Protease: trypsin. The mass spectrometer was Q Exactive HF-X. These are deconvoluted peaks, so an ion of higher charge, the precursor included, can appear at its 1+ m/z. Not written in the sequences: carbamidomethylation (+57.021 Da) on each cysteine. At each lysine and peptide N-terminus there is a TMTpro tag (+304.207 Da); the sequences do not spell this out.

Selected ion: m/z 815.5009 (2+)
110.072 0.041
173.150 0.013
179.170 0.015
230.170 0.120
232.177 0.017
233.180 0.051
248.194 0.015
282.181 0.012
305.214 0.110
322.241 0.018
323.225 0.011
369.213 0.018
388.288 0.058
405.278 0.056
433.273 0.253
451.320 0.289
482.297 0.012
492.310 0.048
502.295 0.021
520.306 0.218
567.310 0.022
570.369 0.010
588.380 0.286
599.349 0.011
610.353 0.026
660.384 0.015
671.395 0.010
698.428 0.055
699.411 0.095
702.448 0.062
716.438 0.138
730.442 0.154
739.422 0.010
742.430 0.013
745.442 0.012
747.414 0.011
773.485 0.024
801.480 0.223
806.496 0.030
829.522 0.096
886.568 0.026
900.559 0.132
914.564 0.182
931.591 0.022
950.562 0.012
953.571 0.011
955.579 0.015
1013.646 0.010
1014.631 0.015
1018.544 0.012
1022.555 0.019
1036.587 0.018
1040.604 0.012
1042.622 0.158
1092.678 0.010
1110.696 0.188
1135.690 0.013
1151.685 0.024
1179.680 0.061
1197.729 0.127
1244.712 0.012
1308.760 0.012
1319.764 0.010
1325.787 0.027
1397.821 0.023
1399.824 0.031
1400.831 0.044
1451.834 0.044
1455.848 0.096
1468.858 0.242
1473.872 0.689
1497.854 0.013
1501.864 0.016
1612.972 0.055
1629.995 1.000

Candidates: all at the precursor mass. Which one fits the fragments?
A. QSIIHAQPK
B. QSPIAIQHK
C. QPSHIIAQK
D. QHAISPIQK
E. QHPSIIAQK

Selected: B, QSPIAIQHK. Matched b and y ions stand at 6 for A, 15 for B, 5 for C, 4 for D and 4 for E.

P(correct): 0.99
What each peak is:
- imm H, 110.07
- int PIA, 282.18
- cleaved tag, 305.21
- int SPIA, 369.21
- a1, 405.28
- b1, 433.27
- y1, 451.32
- a2, 492.31
- b2-18, 502.30
- b2, 520.31
- y2-18, 570.37
- y2, 588.38
- b3-18, 599.35
- int PIAIQH, 660.38
- y3-18, 698.43
- y3-17, 699.41
- a4, 702.45
- y3, 716.44
- b4, 730.44
- a5, 773.49
- b5, 801.48
- parent-18(2+), 806.50
- y4, 829.52
- a6, 886.57
- y5, 900.56
- b6, 914.56
- y6, 1013.65
- a7, 1014.63
- b7, 1042.62
- y7, 1110.70
- a8, 1151.69
- b8, 1179.68
- y8, 1197.73
- parent, 1630.00